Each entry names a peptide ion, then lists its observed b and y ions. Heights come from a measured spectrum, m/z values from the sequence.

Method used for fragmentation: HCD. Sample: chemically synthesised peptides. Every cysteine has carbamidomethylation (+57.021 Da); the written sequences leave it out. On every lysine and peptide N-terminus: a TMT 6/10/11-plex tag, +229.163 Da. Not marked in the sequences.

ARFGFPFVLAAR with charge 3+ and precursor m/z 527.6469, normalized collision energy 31
175.119 819 y1 / 215.642 10 y4++ / 229.158 220 b2++ / 246.156 60 y2 / 265.176 20 y5++ / 301.207 10 b1 / 302.692 40 b3++ / 317.193 220 y3
331.203 130 b4++ / 387.237 679 y7++ / 404.737 420 b5++ / 430.277 539 y4 / 453.263 250 b6++ / 460.771 20 y8++ / 526.798 529 b7++ / 529.346 589 y5
576.332 969 b8++ / 632.874 949 b9++ / 640.867 20 y11++ / 661.398 30 b4 / 668.392 969 b10++ / 676.414 539 y6 / 703.911 440 b11++ / 773.467 999 y7
808.467 150 b5 / 920.535 60 y8 / 977.557 70 y9 / 1052.588 90 b7 / 1124.625 90 y10 / 1151.656 70 b8

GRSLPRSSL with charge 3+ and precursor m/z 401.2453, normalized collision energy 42
132.102 459 y1 / 219.134 230 y2 / 222.150 999 b2++ / 265.666 620 b3++ / 280.164 23 y5++ / 287.192 299 b1 / 322.208 919 b4++ / 370.734 184 b5++
443.293 34 b2 / 448.785 23 b6++ / 462.267 80 y4 / 492.301 23 b7++ / 530.325 34 b3 / 559.320 827 y5 / 643.409 23 b4 / 672.404 80 y6
740.462 46 b5 / 759.436 126 y7

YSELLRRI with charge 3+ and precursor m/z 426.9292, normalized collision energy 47
132.102 20 y1 / 222.656 60 y3++ / 279.198 200 y4++ / 288.203 240 y2 / 335.740 60 y5++ / 393.234 999 b1 / 443.777 20 y7++ / 444.304 40 y3
480.266 779 b2 / 557.388 30 y4 / 609.308 380 b3 / 722.392 40 b4

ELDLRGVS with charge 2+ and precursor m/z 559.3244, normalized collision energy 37
106.050 10 y1 / 205.118 20 y2 / 359.213 110 b1 / 418.241 10 y4 / 428.758 150 b5++ / 457.269 100 b6++ / 472.297 60 b2 / 506.803 80 b7++
531.325 919 y5 / 587.324 999 b3 / 646.352 30 y6 / 700.408 80 b4 / 759.436 50 y7